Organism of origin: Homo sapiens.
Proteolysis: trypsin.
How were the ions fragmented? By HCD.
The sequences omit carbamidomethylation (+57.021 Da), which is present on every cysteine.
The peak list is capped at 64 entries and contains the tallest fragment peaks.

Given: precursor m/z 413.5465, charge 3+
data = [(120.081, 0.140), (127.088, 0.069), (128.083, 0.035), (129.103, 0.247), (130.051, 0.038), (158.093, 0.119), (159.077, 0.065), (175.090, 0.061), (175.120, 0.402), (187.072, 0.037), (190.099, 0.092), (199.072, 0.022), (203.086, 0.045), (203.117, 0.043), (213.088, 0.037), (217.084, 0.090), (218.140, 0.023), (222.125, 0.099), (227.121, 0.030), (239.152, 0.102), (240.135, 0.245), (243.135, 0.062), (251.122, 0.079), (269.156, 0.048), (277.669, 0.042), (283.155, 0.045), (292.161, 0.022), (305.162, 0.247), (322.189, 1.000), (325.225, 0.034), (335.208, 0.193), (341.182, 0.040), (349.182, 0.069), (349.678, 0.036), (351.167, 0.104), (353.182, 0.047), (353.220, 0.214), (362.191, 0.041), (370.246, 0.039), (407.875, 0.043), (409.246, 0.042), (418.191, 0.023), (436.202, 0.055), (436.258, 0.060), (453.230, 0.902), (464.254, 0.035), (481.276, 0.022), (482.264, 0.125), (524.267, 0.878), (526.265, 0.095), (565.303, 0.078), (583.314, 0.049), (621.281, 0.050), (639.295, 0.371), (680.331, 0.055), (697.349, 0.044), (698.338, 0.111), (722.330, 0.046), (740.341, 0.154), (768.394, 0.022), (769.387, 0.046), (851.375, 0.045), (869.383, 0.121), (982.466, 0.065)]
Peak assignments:
175.12  y1
322.19  y2
453.23  y3
227.12  y3^2
524.27  y4
639.30  y5
740.34  y6
869.38  y7
982.47  y8
370.25  b3
158.09  y1-NH3
305.16  y2-NH3
436.20  y3-NH3
621.28  y5-H2O
722.33  y6-H2O
851.38  y7-H2O
239.15  b2-H2O
240.14  b2-NH3
353.22  b3-NH3
481.28  b4-H2O
482.26  b4-NH3
583.31  b5-NH3
292.16  b5-NH3^2
697.35  b6-H2O
698.34  b6-NH3
349.18  b6-H2O^2
768.39  b7-H2O
407.88  precursor-NH3^3
159.08  int DA-CO
175.09  int AM-CO
187.07  int DA
199.07  int TD-H2O
203.09  int AM
217.08  int TD
243.14  int LE
120.08  imm(F)
Putative IDs:
1. QKLETDAMFR: 0.99
PTMs: none
Formula: C53H87N15O17S
Matched intensity: 77%
Cleavages seen: 8 of 9
Organism: Homo sapiens
Measured neutral mass: 1237.618 Da
Order not shown by the fragments: Q1-K2